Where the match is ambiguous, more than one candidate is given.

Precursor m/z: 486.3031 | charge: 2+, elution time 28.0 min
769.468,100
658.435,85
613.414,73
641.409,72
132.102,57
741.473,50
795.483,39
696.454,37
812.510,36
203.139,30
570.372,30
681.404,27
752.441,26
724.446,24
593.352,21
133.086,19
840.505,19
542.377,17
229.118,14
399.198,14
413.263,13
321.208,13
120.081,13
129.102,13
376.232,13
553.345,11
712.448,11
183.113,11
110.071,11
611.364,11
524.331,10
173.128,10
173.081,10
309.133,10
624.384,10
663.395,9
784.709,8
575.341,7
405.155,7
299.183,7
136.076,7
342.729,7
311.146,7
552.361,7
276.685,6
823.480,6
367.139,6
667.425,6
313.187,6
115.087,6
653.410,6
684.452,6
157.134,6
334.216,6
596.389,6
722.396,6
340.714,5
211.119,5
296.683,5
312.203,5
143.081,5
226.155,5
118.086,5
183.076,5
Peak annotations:
| m/z | ion |
|---|---|
| 132.102 | y1 |
| 203.139 | y2 |
| 570.372 | b5 |
| 641.409 | b6 |
| 321.208 | b6^2 |
| 769.468 | b7 |
| 840.505 | b8 |
| 313.187 | y3-H2O |
| 552.361 | b5-H2O |
| 553.345 | b5-NH3 |
| 276.685 | b5-H2O^2 |
| 624.384 | b6-NH3 |
| 312.203 | b6-H2O^2 |
| 752.441 | b7-NH3 |
| 376.232 | b7-H2O^2 |
| 823.480 | b8-NH3 |
| 542.377 | a5 |
| 613.414 | a6 |
| 741.473 | a7 |
| 812.510 | a8 |
Top candidate: KRLTAAQAL
Conf.: uncertain, 60%
Other possibilities: KRITAAQAL, outside chance, 35%
These differ only by I and L, which have the same mass.

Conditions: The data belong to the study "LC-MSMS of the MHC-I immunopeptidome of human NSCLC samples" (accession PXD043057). Sample organism: Homo sapiens. The sample: material: lung tumor tissue; clinical group: non-small cell lung carcinoma; extract: MHC class I immunoprecipitation (W6/32), eluted peptides. The spectra come from peptides that were not subjected to protease digestion. The spectra were recorded on orbitrap.